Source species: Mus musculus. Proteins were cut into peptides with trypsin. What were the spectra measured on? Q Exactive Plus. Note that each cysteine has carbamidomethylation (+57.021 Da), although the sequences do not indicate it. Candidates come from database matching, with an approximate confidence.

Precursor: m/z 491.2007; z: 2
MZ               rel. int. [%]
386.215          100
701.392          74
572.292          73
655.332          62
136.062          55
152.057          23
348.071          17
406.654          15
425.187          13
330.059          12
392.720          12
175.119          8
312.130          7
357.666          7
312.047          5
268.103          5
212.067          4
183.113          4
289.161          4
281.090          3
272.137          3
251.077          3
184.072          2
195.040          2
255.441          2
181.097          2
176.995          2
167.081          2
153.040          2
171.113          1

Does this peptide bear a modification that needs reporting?
Yes, phosphorylation on T3.

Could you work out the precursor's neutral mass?
The neutral mass is 980.387 Da, from (m/z − 1.00728) × 2.

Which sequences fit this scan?
NNT[Phospho]WPNR
Estimated confidence: 0.99

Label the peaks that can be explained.
175.119 = y1, 212.067 = b2-NH3, 272.137 = y2-NH3, 289.161 = y2, 312.130 = b3-H3PO4, 386.215 = y3, 572.292 = y4, 655.332 = y5-H3PO4

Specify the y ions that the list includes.
y1, y2, y3 and y4.

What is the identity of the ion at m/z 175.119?
Ion y1 is the peak at m/z 175.119: the last residue (R), charge 1+.